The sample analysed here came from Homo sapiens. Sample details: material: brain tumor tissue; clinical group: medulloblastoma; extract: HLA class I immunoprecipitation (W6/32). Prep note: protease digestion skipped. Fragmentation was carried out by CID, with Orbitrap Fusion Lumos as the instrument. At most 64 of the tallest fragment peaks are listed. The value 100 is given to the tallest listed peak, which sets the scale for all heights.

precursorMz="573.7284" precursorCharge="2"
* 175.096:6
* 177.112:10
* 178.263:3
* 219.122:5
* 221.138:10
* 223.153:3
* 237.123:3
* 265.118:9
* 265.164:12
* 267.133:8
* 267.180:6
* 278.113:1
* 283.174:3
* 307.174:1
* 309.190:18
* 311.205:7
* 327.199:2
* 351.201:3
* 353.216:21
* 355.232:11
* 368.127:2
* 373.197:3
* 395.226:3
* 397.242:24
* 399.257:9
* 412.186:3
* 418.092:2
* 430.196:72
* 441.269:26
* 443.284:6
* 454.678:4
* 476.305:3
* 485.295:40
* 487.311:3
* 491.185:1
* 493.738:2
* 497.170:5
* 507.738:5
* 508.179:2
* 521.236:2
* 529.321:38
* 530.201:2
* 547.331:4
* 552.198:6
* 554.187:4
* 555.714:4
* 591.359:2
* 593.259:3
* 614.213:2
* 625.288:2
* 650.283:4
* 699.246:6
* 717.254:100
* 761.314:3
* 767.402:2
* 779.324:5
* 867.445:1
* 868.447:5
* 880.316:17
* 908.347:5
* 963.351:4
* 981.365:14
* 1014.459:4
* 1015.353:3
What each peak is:
y2 267.133
y3 430.196
y4 593.259
y5 650.283
y6 779.324
b3 368.127
b4 497.170
b5 554.187
b6 717.254
b7 880.316
b8 981.365
y3-18 412.186
y6-18 761.314
y7-18 908.347
b6-18 699.246
b8-18 963.351
int(YT-28) 237.123
int(YT) 265.118
Putative IDs: {"GYM[+15.9949]EGYYTF": "99%"}
Modifications: oxidation on M3; Molecular formula: C54H67N9O17S; Monoisotopic mass: 1145.4376 Da; Precursor error: +4.1 ppm; Cleavages seen: 6 of 8; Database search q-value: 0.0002; Protein: F-box only protein 3 (FBXO3, Q9UK99); Species: Homo sapiens; Precursor neutral mass: 1145.442 Da